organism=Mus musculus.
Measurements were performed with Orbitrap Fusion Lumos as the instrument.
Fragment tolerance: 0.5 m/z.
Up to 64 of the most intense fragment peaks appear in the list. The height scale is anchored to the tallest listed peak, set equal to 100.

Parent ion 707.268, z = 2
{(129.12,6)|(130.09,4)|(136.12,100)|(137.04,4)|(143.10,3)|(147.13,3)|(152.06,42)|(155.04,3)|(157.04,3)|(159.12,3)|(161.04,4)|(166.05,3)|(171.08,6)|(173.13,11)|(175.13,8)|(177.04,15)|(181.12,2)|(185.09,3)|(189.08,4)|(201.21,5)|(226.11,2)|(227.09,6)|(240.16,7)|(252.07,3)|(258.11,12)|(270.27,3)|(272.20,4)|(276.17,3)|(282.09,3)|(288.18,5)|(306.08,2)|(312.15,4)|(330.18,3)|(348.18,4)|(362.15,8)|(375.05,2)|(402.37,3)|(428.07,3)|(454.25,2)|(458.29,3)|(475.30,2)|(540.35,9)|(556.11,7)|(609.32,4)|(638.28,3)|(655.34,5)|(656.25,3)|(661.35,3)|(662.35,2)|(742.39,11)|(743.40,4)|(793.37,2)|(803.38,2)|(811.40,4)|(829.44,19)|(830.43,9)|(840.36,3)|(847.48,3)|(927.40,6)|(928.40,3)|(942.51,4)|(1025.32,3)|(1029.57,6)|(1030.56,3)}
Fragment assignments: none made
Proposed sequence: not identified
Observed mass: 1412.521 Da